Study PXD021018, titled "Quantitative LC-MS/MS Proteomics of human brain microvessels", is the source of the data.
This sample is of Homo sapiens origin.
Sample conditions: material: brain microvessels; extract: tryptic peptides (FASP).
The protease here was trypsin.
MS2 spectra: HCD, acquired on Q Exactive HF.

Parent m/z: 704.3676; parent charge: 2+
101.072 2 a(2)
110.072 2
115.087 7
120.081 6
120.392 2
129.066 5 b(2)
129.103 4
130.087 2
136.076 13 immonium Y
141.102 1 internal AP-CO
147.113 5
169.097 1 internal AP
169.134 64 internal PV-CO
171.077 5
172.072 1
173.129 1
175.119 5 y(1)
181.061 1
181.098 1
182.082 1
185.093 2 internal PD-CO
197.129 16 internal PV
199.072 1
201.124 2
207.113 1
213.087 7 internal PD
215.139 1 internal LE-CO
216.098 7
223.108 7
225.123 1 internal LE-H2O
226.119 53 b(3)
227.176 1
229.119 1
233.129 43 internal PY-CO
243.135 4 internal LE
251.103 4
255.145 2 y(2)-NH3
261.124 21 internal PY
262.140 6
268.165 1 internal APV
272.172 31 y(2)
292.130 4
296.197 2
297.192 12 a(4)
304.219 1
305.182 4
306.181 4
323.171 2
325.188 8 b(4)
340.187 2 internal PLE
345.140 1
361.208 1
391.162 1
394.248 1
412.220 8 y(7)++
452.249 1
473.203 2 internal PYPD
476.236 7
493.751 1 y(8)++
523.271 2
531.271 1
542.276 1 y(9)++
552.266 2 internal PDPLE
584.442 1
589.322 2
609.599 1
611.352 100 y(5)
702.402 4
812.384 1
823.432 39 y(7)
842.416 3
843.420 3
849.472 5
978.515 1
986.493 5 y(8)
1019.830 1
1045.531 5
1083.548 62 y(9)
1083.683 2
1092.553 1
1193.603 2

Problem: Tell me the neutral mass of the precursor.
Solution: 1406.721 Da, from (m/z − 1.00728) × 2.

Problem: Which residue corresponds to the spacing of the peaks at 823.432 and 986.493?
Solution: Here the gap is 163.061, a match for tyrosine (Y) with its residue mass of 163.063.

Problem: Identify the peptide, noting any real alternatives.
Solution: GAPVPYPDPLEPR
Match confidence: 0.99

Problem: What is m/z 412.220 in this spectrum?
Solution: The annotation at m/z 412.220 is y(7)++, which stands for the last 7 residues (PDPLEPR), charge 2+.

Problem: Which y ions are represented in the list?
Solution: y1, y2, y5, y7, y8 and y9.

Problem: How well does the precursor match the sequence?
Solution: Compared with the calculated m/z (704.3670), the error amounts to +0.9 ppm.